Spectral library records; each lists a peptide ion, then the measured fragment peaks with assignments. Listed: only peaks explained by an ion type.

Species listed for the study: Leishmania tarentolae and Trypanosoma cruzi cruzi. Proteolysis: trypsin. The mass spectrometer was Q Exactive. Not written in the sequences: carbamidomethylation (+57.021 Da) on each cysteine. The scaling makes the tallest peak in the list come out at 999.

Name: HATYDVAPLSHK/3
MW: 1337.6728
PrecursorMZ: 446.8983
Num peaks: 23
110.071 400 imm. H
129.102 96 y1-H2O
147.113 52 y1
197.103 72 int(SH-CO)
209.102 262 b2
225.097 171 int(SH)
282.167 134 y5-H2O++
284.170 151 y2
291.173 329 y5++
310.151 102 b3
371.203 271 y3
435.236 84 int(PLSH)
455.206 62 b4-H2O
473.211 79 b4
484.288 166 y4
563.328 80 y5-H2O
570.230 135 b5-H2O
581.338 733 y5
588.240 999 b5
652.383 88 y6
659.315 138 a6
687.308 512 b6
758.347 76 b7
Posterior probability: 0.99